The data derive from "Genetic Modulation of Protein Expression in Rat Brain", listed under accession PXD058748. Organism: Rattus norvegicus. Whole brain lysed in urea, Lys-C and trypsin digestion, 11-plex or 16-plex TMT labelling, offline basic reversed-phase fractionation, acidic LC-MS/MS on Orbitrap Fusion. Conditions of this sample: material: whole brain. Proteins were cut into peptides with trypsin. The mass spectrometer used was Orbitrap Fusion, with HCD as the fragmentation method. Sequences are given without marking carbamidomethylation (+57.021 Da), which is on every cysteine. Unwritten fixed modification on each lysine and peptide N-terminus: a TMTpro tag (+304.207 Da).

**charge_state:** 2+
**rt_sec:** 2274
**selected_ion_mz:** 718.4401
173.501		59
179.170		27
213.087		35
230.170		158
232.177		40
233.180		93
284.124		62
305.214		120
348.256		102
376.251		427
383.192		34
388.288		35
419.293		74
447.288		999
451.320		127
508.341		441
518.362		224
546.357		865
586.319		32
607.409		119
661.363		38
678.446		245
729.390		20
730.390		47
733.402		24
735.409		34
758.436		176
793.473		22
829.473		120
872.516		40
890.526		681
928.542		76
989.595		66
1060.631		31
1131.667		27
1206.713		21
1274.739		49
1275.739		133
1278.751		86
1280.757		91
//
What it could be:
* AAVPDAVGK | 99%
PTMs: only the fixed ones | Elemental formula: C52[13C]14H112N12[15N]4O18 | Bonds covered: 8 of 8 | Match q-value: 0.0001 | Neutral mass: 1434.866 Da | Order not shown by the fragments: none
Marked peaks: 451.320 y1, 508.341 y2, 607.409 y3, 678.446 y4, 793.473 y5, 890.526 y6, 989.595 y7, 1060.631 y8, 376.251 b1, 447.288 b2, 546.357 b3, 758.436 b5, 829.473 b6, 928.542 b7, 872.516 y6-H2O, 348.256 a1, 419.293 a2, 518.362 a3, 213.087 int PD, 284.124 int PDA, 383.192 int AVPD, 305.214 tag ion